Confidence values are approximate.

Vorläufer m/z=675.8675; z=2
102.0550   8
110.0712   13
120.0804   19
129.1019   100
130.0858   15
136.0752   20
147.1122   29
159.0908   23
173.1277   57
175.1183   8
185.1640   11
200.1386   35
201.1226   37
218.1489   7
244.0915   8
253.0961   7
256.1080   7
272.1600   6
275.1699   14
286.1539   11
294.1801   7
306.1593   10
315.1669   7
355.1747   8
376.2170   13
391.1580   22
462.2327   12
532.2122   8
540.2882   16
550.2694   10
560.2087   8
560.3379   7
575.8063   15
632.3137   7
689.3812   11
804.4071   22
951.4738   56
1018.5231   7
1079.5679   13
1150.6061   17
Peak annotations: 129.1019 [y1-H2O]; 173.1277 [a2]; 951.4738 [y9]; 201.1226 [b2]; 200.1386 [y2-H2O]; 147.1122 [y1]; 804.4071 [y8]; 120.0804 [immonium F]; 1150.6061 [y11]; 540.2882 [y10 2+]; 575.8063 [y11 2+]; 130.0858 [y1-NH3]; 275.1699 [y3]; 376.2170 [y4]; 1079.5679 [y10]; 462.2327 [int AKFD]; 689.3812 [y7]; 102.0550 [immonium E]; 218.1489 [y2]; 560.3379 [y6]; 272.1600 [b3]
Sequences that fit:
1. SIAKFDEALTGAK [99%]
Theoretical neutral mass: 1349.7191 Da
Matched intensity: 72%
Observed mass: 1349.720 Da

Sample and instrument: Sample details: organism: Homo sapiens; material: dental calculus (archaeological). Proteins were proteolysed with trypsin. Spectra were acquired by HCD fragmentation; the instrument was Q Exactive Plus.